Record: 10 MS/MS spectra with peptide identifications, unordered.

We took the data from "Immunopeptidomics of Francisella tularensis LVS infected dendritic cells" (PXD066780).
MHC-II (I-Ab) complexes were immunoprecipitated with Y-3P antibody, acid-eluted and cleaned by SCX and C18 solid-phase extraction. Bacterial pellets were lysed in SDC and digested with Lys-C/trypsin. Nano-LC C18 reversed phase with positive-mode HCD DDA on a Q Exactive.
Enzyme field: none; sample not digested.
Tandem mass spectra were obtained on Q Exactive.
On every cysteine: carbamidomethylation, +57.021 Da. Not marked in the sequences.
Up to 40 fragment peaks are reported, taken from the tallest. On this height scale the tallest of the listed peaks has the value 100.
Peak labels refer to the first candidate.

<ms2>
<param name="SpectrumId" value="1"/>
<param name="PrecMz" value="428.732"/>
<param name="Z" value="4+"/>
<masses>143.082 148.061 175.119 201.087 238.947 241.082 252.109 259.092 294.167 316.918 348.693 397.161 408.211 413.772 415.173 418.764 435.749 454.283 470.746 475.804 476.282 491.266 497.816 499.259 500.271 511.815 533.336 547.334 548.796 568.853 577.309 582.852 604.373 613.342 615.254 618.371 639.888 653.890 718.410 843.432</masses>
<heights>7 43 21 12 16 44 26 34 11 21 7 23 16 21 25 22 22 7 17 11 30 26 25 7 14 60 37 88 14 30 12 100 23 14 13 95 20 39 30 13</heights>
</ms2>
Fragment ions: [(148.06, "y1 +E"), (511.82, "b10(2+)"), (547.33, "b11(2+) +A"), (582.85, "b12(2+) +A"), (618.37, "b13(2+) +A"), (653.89, "b14(2+) +A"), (718.41, "b15(2+) +E"), (259.09, "y2-18"), (418.76, "b8-18(2+)"), (143.08, "int(AA)"), (201.09, "int(AE)")]
Proposed peptide: AKRRAVATPAAAAAEEE - 90%
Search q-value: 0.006

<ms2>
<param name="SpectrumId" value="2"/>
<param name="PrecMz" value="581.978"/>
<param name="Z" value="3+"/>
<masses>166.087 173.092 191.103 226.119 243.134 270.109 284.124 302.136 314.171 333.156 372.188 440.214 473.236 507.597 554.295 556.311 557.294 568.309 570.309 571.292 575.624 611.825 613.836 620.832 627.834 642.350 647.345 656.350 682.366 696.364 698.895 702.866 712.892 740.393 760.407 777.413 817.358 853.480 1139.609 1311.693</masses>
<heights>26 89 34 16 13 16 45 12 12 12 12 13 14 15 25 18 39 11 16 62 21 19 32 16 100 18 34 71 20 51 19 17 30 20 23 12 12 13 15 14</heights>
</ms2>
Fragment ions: [(191.10, "y2 +AT"), (372.19, "b4"), (473.24, "b5 +T"), (1139.61, "b12"), (570.31, "b12(2+)"), (620.83, "b13(2+) +T"), (1311.69, "b14 +A"), (656.35, "b14(2+)"), (712.89, "b15(2+) +L"), (777.41, "b16(2+) +E"), (173.09, "y2-18"), (302.14, "y3-18"), (627.83, "y13-17(2+)"), (554.30, "b6-18"), (740.39, "b8-17"), (611.83, "b13-18(2+)"), (647.35, "b14-18(2+)"), (243.13, "int(LE)"), (270.11, "int(GPD)"), (314.17, "int(ALE)")]
Proposed peptide: GADKTVKGPDGLTALEAT - 90%
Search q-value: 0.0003

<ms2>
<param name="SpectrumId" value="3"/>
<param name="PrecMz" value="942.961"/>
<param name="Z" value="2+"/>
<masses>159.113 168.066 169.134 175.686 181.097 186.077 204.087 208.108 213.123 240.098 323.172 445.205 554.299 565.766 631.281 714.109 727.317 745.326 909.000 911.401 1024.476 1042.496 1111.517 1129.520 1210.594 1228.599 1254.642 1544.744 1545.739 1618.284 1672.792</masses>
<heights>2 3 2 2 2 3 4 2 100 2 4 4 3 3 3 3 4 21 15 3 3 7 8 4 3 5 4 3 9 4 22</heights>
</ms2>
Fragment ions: [(213.12, "y2 +PP"), (1254.64, "y12"), (1545.74, "y15 +SFG"), (631.28, "b6"), (745.33, "b7 +N"), (1042.50, "b10 +PSI"), (1129.52, "b11 +S"), (1228.60, "b12 +V"), (1544.74, "b15 +STQ"), (1672.79, "b16 +Q"), (323.17, "y3-18"), (727.32, "b7-18"), (911.40, "b9-18"), (1024.48, "b10-18"), (1111.52, "b11-18"), (1210.59, "b12-18"), (445.21, "int(STQQ)")]
Proposed peptide: TTHSFGNPSISVSTQQPP - 90%
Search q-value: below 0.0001

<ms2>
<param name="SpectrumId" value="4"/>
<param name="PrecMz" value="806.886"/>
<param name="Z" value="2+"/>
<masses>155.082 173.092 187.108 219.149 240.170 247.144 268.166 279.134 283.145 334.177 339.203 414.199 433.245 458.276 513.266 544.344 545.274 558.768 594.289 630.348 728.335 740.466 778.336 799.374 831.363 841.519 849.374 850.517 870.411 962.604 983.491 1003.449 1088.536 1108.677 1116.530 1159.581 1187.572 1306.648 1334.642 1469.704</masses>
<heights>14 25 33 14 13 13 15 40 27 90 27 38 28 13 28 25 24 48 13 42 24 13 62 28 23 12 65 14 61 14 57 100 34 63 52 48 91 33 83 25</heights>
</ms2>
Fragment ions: [(279.13, "y2 +YP"), (778.34, "b6"), (849.37, "b7 +A"), (1003.45, "b9 +PG"), (1116.53, "b10 +I"), (558.77, "b10(2+)"), (1187.57, "b11 +A"), (594.29, "b11(2+)"), (1334.64, "b12 +F"), (831.36, "b7-18"), (1088.54, "a10"), (1159.58, "a11"), (1306.65, "a12"), (268.17, "int(PGI)"), (339.20, "int(APGI)")]
Proposed peptide: EVDRYDAPGIAFYP - 90%
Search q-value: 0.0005

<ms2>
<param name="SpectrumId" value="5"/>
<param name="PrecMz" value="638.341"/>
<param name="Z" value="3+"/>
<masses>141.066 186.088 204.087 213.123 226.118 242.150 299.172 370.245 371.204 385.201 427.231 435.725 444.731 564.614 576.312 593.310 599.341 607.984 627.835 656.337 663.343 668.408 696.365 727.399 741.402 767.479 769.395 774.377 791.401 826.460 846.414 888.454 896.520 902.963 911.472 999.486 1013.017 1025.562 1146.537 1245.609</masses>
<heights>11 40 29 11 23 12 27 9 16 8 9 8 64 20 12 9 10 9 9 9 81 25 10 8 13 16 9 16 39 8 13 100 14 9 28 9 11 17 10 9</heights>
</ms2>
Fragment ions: [(576.31, "y5"), (663.34, "y6 +S"), (791.40, "y7 +Q"), (888.45, "y8 +P"), (444.73, "y8(2+)"), (1146.54, "y10 +EE"), (1245.61, "y11 +V"), (186.09, "b2 +AN"), (299.17, "b3 +L"), (427.23, "b4 +Q"), (668.41, "b6 +KI"), (767.48, "b7 +V"), (896.52, "b8 +E"), (1025.56, "b9 +E"), (774.38, "y7-17"), (435.73, "y8-18(2+)"), (999.49, "y9-18"), (226.12, "int(PQ)"), (242.15, "int(LQ)"), (370.25, "int(LQK)")]
Proposed peptide: ANLQKIVEEPQSNRSVT - 99%
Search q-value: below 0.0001

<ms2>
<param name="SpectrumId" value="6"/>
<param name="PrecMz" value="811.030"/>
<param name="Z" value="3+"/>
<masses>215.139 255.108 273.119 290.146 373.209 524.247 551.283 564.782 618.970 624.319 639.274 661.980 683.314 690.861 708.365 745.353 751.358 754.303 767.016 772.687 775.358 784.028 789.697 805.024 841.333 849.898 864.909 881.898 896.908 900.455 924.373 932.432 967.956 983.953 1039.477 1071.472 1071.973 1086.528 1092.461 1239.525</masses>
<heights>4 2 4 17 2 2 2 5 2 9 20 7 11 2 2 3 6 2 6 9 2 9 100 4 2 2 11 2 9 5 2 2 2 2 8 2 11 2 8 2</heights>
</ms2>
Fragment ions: [(290.15, "y2 +RD"), (639.27, "y5 +AYD"), (754.30, "y6 +D"), (841.33, "y7 +S"), (881.90, "y15(2+)"), (564.78, "b10(2+)"), (896.91, "b16(2+)"), (932.43, "b17(2+) +A"), (1071.47, "b19(2+) +YD"), (273.12, "y2-17"), (924.37, "y8-64"), (1092.46, "y10-64"), (1239.53, "y11-64"), (849.90, "y15-64(2+)"), (789.70, "prec-64(3+)"), (805.02, "prec-18(3+)")]
Proposed peptide: GPNDERFGVRFPAM[Oxidation]SDAYDRD - 90%
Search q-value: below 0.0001

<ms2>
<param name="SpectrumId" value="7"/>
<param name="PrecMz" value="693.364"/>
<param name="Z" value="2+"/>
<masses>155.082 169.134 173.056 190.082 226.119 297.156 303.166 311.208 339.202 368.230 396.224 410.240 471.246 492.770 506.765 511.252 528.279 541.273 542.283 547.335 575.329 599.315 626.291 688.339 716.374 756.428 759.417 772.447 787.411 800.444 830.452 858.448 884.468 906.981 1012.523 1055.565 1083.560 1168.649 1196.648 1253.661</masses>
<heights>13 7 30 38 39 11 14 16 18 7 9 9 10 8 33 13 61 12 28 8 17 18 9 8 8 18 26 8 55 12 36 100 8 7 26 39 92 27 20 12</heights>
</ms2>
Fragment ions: [(190.08, "y2 +GN"), (303.17, "y3 +L"), (528.28, "y6 +PGA"), (599.32, "y7 +A"), (541.27, "b5"), (688.34, "b6 +F"), (787.41, "b7 +V"), (858.45, "b8 +A"), (1012.52, "b10 +PG"), (506.77, "b10(2+)"), (1083.56, "b11 +A"), (542.28, "b11(2+)"), (1196.65, "b12 +L"), (1253.66, "b13 +G"), (173.06, "y2-17"), (511.25, "y6-17"), (492.77, "y10-17(2+)"), (759.42, "a7"), (830.45, "a8"), (1055.57, "a11"), (1168.65, "a12"), (155.08, "int(PG)"), (226.12, "int(APG)"), (297.16, "int(APGA)"), (339.20, "int(PGAL)"), (396.22, "int(PGALG)"), (716.37, "int(PDTRFV)")]
Proposed peptide: APDTRFVAPGALGN - 99%
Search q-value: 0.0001

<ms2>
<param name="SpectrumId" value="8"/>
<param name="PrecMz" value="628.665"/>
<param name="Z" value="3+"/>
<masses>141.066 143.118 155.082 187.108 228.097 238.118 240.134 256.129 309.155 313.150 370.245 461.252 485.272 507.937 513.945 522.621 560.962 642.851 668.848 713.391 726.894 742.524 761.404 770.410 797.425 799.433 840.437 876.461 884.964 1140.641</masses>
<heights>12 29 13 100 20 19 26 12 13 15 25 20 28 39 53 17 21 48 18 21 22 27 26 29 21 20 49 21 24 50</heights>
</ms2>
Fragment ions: [(187.11, "y2 +AP"), (370.25, "b4"), (485.27, "b5 +D"), (799.43, "b8 +KAD"), (1140.64, "b12"), (642.85, "b14(2+) +SG"), (726.89, "b16(2+) +PA"), (770.41, "b17(2+) +S"), (884.96, "b20(2+) +ASA"), (256.13, "y3-18"), (761.40, "b17-18(2+)"), (840.44, "b19-18(2+)"), (143.12, "a2"), (155.08, "int(GP)"), (313.15, "int(ASGP)")]
Proposed peptide: GIKADKADKAAASGPASASAP - 90%
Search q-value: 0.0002

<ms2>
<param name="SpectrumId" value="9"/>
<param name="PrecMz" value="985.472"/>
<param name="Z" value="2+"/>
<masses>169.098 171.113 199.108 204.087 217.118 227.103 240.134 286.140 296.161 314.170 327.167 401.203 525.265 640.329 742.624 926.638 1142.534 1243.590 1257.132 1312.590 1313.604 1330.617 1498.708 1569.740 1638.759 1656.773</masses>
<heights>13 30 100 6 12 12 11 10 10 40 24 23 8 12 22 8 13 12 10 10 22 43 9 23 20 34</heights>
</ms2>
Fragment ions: [(217.12, "y2 +TP"), (314.17, "y3 +P"), (401.20, "y4 +S"), (640.33, "y7 +PAA"), (1142.53, "b11"), (1243.59, "b12 +T"), (1330.62, "b13 +S"), (1498.71, "b15 +PA"), (1569.74, "b16 +A"), (1656.77, "b17 +S"), (199.11, "y2-18"), (296.16, "y3-18"), (525.27, "y6-18"), (1312.59, "b13-18"), (1638.76, "b17-18"), (169.10, "int(PA)"), (240.13, "int(PAA)"), (286.14, "int(TSP)"), (327.17, "int(SPAA)")]
Proposed peptide: KPAAQSEEETATSPAASPTP - 90%
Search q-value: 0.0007

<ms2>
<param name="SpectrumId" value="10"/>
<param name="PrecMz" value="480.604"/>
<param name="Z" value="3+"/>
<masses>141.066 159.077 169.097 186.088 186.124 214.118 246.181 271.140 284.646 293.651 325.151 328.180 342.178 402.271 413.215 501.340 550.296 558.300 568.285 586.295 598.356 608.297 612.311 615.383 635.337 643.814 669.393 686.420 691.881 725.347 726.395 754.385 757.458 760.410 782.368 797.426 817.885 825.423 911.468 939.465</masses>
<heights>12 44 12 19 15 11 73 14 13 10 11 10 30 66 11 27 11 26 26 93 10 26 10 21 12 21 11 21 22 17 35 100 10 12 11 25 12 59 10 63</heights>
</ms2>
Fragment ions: [(246.18, "y2 +KV"), (402.27, "y4 +GV"), (501.34, "y5 +V"), (615.38, "y6 +N"), (686.42, "y7 +A"), (757.46, "y8 +A"), (586.30, "b6"), (293.65, "b6(2+)"), (342.18, "b7(2+) +P"), (754.39, "b8 +A"), (825.42, "b9 +A"), (413.22, "b9(2+)"), (939.47, "b10 +N"), (598.36, "y6-17"), (669.39, "y7-17"), (568.29, "b6-18"), (284.65, "b6-18(2+)"), (159.08, "a2"), (558.30, "a6"), (726.40, "a8"), (797.43, "a9"), (911.47, "a10"), (169.10, "int(PA)"), (186.09, "int(AN)"), (186.12, "int(NV-28)"), (214.12, "int(NV)"), (271.14, "int(NVG)")]
Proposed peptide: DAVRGSPAANVGVKV - 99%
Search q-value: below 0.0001